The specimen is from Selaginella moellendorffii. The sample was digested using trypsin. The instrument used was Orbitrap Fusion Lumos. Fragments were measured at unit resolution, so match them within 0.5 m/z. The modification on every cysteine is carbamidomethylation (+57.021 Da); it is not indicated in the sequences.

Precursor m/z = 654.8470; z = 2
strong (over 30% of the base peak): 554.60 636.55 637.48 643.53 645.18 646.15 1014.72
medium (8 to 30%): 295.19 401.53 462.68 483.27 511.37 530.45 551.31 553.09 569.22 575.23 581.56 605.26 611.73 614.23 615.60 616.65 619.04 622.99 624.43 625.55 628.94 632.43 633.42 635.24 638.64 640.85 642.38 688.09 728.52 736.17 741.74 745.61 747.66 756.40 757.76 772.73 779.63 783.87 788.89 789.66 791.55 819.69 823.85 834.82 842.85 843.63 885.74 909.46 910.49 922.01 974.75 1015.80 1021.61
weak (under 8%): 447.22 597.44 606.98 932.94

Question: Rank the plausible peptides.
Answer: {"FM(+15.99)EELLELIR": 0.99}

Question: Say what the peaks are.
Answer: {"b(2)": 295.19, "y(3)": 401.53, "y(4)": 530.45, "y(9)^2+": 581.56, "y(5)": 643.53, "b(6)": 779.63, "y(7)": 885.74, "y(8)": 1014.72, "y(8) 13C": 1015.80, "b(8)": 1021.61}